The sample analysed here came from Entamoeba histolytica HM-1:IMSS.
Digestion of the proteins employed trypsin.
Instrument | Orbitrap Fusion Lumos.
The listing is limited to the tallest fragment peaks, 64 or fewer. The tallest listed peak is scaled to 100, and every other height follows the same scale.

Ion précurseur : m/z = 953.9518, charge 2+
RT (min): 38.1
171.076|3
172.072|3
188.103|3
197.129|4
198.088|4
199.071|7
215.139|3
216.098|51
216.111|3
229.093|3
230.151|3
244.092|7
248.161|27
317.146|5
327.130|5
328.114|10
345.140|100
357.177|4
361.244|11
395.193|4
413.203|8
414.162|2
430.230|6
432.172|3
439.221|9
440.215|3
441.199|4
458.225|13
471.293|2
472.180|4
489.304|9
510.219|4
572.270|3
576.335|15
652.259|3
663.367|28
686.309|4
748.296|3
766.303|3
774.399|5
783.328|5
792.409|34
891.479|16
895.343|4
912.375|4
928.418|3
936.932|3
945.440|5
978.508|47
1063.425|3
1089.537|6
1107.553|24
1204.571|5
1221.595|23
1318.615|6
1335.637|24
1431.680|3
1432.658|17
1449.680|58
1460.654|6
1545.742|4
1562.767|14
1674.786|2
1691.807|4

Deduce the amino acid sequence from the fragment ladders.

The 2+ precursor ion, m/z 953.9518, has neutral mass 1905.889 Da.

The y ions, taken from the C-terminus, build up from water plus a proton (19.018):
y2 248.161: +229.143 = perhaps K + T (order unknown)
y3 361.244: +113.083 = L/I
y4 489.304: +128.060 = Q
y5 576.335: +87.031 = S
y6 663.367: +87.032 = S
y7 792.409: +129.042 = E
y8 891.479: +99.070 = V
y9 978.508: +87.029 = S
y10 1107.553: +129.045 = E
y11 1221.595: +114.042 = N
y12 1335.637: +114.042 = N
y13 1449.680: +114.043 = N
y14 1562.767: +113.087 = L/I
y15 1691.807: +129.040 = E
From the final y ion to the whole peptide (MH+): 215.09 = perhaps N + T, or Q + S (order unknown)

Series: b; read from: N-terminus; start: a proton (1.007):
b2 216.098: +215.091 = perhaps N + T, or Q + S (order unknown)
b3 345.140: +129.042 = E
b4 458.225: +113.085 = L/I
b5 572.270: +114.045 = N
b6 686.309: +114.039 = N

Result: (215.091 Da)ELNNNESVESSQL(229.143 Da), incomplete where a mass is shown. L is written for L/I.

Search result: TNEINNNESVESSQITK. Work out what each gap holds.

TN accounts for the 215.091 gap (calc. 215.091).
TK accounts for the 229.143 gap (calc. 229.143).
Total: 1905.892 Da calculated, 1905.889 Da from the precursor.

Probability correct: 99%
Ion assignments: {"b3": 345.140, "y13": 1449.680, "b2": 216.098, "y9": 978.508, "y7": 792.409, "y6": 663.367, "y2": 248.161, "y12": 1335.637, "y10": 1107.553, "y11": 1221.595, "y13-NH3": 1432.658, "y8": 891.479, "y5": 576.335, "y14": 1562.767, "b4": 458.225, "y3": 361.244, "b3-NH3": 328.114, "y4": 489.304, "b2-NH3": 199.071, "int(NE)": 244.092, "a4": 430.230, "y12-NH3": 1318.615, "y10-H2O": 1089.537, "b3-H2O": 327.130, "y7-H2O": 774.399, "a3": 317.146, "y11-NH3": 1204.571, "p-NH3++": 945.440, "b7-NH3": 783.328, "int(NEI)": 357.177, "b4-NH3": 441.199, "int(NNNE)": 472.180, "b2-H2O": 198.088, "b6": 686.309, "y14-NH3": 1545.742, "int(IT-H2O)": 197.129, "b8-NH3": 912.375, "y15": 1691.807, "y2-H2O": 230.151, "int(IT)": 215.139, "a2": 188.103, "b4-H2O": 440.215, "b5": 572.270, "int(NN)": 229.093, "int(ESSQ)": 432.172, "y13-H2O": 1431.680, "y4-H2O": 471.293, "y15-NH3": 1674.786}